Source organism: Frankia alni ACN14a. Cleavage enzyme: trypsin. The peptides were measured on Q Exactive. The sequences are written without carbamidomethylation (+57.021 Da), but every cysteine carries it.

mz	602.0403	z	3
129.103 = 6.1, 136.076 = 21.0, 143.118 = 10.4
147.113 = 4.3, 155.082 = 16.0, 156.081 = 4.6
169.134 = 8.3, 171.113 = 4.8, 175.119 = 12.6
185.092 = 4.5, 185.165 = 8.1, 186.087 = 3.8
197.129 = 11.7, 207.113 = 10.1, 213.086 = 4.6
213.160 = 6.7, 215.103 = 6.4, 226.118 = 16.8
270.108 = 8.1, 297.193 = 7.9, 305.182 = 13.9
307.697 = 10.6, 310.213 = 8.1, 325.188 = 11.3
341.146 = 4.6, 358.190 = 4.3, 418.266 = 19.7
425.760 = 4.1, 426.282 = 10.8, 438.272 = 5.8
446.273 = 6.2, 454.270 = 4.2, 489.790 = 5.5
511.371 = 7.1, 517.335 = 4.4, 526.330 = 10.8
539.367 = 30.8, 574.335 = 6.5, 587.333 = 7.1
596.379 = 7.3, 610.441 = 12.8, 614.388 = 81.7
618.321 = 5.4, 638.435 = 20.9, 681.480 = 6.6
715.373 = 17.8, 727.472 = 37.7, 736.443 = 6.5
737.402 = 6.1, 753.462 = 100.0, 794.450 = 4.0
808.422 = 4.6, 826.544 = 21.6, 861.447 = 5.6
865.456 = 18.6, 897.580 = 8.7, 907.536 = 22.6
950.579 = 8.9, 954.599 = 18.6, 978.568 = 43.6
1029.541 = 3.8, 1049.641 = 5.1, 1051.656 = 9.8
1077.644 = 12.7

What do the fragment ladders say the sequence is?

The precursor ion (m/z 602.0403, charge 3+) has a neutral mass of 1803.099 Da.

Start at 19.018 (water plus a proton) and follow the y series from the C-terminus:
y1 147.113: +128.095 = K
y3 305.182: +158.069 = possibly A + S, or G + T
y4 418.266: +113.084 = L/I
y5 517.335: +99.069 = V
y6 614.388: +97.053 = P
y7 727.472: +113.084 = L/I
y8 826.544: +99.072 = V
y9 897.580: +71.036 = A
y10 954.599: +57.019 = G
y11 1051.656: +97.057 = P
Remaining mass between the last y ion and MH+: 752.45 = an unresolved gap

b fragments, read from the N-terminus, starting with one proton (1.007):
b 426.282: +425.275 = an unresolved gap
b 539.367: +113.085 = L/I
b 638.435: +99.068 = V
b 753.462: +115.027 = D
b 907.536: +154.074 = possibly G + P
b 978.568: +71.032 = A
b 1077.644: +99.076 = V

Combined: [425.275]LVDPGAVLPVL[158.069]K. These steps give only the mass of each gap. Leu and Ile weigh the same, so both are written L.

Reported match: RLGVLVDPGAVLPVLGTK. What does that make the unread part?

RLGV weighs 425.275, for the gap of 425.275.
GT weighs 158.069, for the gap of 158.069.
The whole peptide comes to 1803.098 Da, against 1803.099 measured.

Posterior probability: 0.99
Peak annotations: y_1 = 147.113 | y_3 = 305.182 | y_4 = 418.266 | y_5 = 517.335 | y_6 = 614.388 | y_6++ = 307.697 | y_7 = 727.472 | y_8 = 826.544 | y_9 = 897.580 | y_10 = 954.599 | y_11 = 1051.656 | y_11++ = 526.330 | b_4 = 426.282 | b_5 = 539.367 | b_6 = 638.435 | b_7 = 753.462 | b_8++ = 425.760 | b_9 = 907.536 | b_9++ = 454.270 | b_10 = 978.568 | b_10++ = 489.790 | b_11 = 1077.644 | y_1-H2O = 129.103 | y_6-H2O = 596.379 | b_7-NH3 = 736.443 | a_5 = 511.371 | a_6 = 610.441 | a_10 = 950.579 | a_11 = 1049.641 | internal LG-CO = 143.118 | internal PG = 155.082 | internal PV-CO = 169.134 | internal LG = 171.113 | internal DP-CO = 185.092 | internal VL-CO = 185.165 | internal PV = 197.129 | internal DP = 213.086 | internal VL = 213.160 | internal VD = 215.103 | internal PGA = 226.118 | internal DPG = 270.108 | internal VLP = 310.213 | internal PGAV = 325.188 | internal DPGA = 341.146 | internal PGAVL = 438.272